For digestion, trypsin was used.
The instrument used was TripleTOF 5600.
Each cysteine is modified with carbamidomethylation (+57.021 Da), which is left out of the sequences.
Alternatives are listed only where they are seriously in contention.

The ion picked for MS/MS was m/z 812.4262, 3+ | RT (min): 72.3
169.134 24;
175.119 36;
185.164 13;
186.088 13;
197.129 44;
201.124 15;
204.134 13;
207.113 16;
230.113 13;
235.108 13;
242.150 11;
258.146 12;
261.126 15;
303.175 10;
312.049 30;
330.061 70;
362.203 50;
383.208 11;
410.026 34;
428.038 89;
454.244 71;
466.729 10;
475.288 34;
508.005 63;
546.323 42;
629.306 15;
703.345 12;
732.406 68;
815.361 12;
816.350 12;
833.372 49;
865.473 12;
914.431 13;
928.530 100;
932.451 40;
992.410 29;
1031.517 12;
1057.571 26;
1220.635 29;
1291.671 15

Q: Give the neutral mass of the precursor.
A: The m/z less the proton mass (1.00728), all multiplied by 3, is 2434.257 Da.

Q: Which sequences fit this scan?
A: TQGAAAFEGVVIAYEPVWAIGTGK
How sure: confident, 99%
Close rivals: none close

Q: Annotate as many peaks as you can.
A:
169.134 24 int PV-CO;
175.119 36 ?;
185.164 13 ?;
186.088 13 int QG;
197.129 44 int PV;
201.124 15 ?;
204.134 13 y2+;
207.113 16 int AY-CO;
230.113 13 b2+;
235.108 13 int AY;
242.150 11 int AIG;
258.146 12 ?;
261.126 15 ?;
303.175 10 ?;
312.049 30 ?;
330.061 70 ?;
362.203 50 y4+;
383.208 11 int PVW;
410.026 34 ?;
428.038 89 ?;
454.244 71 int PVWA;
466.729 10 ?;
475.288 34 y5+;
508.005 63 ?;
546.323 42 y6+;
629.306 15 b7-H2O+;
703.345 12 ?;
732.406 68 y7+;
815.361 12 b9-H2O+;
816.350 12 b9-NH3+;
833.372 49 b9+;
865.473 12 ?;
914.431 13 b10-H2O+;
928.530 100 y9+;
932.451 40 b10+;
992.410 29 ?;
1031.517 12 b11+;
1057.571 26 y10+;
1220.635 29 y11+;
1291.671 15 y12+

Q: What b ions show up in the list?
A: b2, b9, b10 and b11.

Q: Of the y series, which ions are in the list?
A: y2, y4, y5, y6, y7, y9, y10, y11 and y12.